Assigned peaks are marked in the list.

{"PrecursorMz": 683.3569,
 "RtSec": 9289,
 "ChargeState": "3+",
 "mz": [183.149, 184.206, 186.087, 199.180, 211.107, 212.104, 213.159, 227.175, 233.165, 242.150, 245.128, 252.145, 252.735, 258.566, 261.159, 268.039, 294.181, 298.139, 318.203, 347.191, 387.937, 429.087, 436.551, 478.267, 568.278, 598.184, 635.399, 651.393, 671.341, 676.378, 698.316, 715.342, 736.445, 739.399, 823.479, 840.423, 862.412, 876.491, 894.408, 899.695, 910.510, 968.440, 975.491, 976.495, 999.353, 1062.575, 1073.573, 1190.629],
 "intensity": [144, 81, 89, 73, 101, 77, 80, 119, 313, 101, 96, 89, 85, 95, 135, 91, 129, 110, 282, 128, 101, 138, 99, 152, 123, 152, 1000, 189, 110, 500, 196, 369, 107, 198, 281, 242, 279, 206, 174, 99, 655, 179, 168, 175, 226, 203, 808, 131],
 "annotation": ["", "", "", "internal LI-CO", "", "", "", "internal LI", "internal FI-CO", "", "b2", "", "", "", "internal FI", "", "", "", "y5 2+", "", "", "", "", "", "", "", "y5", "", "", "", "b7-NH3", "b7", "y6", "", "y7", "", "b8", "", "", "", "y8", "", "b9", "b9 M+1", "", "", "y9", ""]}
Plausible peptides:
1. FPLADGNFIYSSTPLIHR | good
Formula: C96H142N24O26 | Mass error: -1.9 ppm | Explained intensity: 52% | Organism: Chlorobaculum tepidum | Precursor neutral mass: 2047.049 Da

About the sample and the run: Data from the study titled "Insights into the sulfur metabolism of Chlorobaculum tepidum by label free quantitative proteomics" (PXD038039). organism=Chlorobaculum tepidum TLS. Peptides were produced with trypsin as the protease. Frag. method: HCD.